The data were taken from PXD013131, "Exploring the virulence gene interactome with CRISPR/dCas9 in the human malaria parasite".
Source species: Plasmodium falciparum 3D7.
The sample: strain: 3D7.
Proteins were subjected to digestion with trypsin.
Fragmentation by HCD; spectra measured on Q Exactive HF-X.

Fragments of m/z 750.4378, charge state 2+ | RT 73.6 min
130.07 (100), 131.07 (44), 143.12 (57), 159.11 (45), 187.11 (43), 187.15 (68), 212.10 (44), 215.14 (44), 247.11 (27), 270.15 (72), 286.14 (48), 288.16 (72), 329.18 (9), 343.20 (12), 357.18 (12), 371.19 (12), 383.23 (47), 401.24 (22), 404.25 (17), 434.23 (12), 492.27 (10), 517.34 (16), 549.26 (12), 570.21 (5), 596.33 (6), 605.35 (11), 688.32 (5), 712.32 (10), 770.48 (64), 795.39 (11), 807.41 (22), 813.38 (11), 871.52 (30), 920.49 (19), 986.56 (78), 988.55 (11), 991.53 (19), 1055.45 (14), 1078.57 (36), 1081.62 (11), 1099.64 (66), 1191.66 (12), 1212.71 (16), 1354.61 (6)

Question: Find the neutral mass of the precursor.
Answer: Neutral mass: 1498.861 Da; formula: (m/z − 1.00728) × 2.

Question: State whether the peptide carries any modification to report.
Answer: No modification to report.

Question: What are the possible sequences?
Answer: SVTIIDTPGVLSGIK
Reliability: 0.99
Alternatives: none

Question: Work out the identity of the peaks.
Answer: 404.25 y4, 517.34 y5, 770.48 y8, 871.52 y9, 986.56 y10, 1099.64 y11, 1212.71 y12, 187.11 b2, 288.16 b3, 401.24 b4, 1081.62 y11-18, 270.15 b3-18, 383.23 b4-18, 159.11 a2, 187.15 internal TI-28, 215.14 internal TI

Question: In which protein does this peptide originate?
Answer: EH domain-containing protein (PF3D7_0304200, Q9NLB8), residues 153 to 167.

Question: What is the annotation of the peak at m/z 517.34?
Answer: m/z 517.34 is labelled y5, which refers to the last 5 residues (LSGIK), charge 1+.

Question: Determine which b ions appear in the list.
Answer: b2, b3 and b4.

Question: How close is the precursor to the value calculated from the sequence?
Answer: The m/z calculates to 750.4376, so the error is +0.3 ppm.